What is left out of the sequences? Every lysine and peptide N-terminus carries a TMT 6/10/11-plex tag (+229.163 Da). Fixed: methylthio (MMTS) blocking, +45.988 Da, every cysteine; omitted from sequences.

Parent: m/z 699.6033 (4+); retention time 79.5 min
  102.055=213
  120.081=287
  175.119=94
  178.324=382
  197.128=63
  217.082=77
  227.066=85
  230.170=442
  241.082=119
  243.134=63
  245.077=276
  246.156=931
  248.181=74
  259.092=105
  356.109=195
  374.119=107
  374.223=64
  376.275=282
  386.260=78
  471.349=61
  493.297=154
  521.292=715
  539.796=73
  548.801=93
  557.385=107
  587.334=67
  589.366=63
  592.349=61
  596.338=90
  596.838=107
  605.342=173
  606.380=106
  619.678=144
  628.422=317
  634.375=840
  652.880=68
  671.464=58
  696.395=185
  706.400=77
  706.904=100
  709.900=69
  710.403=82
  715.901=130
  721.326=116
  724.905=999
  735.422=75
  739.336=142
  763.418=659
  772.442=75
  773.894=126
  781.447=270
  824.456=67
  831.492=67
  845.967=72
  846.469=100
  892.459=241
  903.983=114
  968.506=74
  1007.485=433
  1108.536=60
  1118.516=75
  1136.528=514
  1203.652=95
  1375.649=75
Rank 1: SGFIEEDELGS(+79.97)ILKGFSSDAR (more likely than not); alternatively SGFIEEDELGSILKGFSS(+79.97)DAR (less likely); alternatively SGFIEEDELGSILKGFS(+79.97)SDAR (less likely)
Protein's organism: Mus musculus
Peaks accounted for for the first candidate:
175.119  y1
246.156  y2
739.336  y7
548.801  y8^2
605.342  y9^2
773.894  y12^2
374.223  b2
521.292  b3
634.375  b4
763.418  b5
892.459  b6
1007.485  b7
1136.528  b8
721.326  y7-H2O
539.796  y8-H2O^2
596.338  y9-H2O^2
652.880  y10-H2O^2
696.395  y11-H3PO4^2
724.905  y12-H3PO4^2
781.447  y13-H3PO4^2
845.967  y14-H3PO4^2
1118.516  b8-H2O
1375.649  b11-H3PO4
493.297  a3
606.380  a4
735.422  a5
1108.536  a8
217.082  internal-ED-CO
227.066  internal-ED-H2O
241.082  internal-EE-H2O
243.134  internal-IE
245.077  internal-ED
259.092  internal-EE
356.109  internal-EED-H2O
374.119  internal-EED
471.349  internal-LK
102.055  imm E
120.081  imm F
230.170  tag ion
596.838  y9-H2O^2 isotope
846.469  y14-H3PO4^2 isotope

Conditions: Species: Mus musculus. Sample details: strain: C57BL/6J; material: quadriceps muscle; extract: TiO2 phosphopeptide enrichment (acetyl-lysine flow-through); sex: male; mixed groups: young, aged, aged + Corylin, pooled reference. Enzymatic digestion was performed using trypsin. MS used: Orbitrap Fusion Lumos.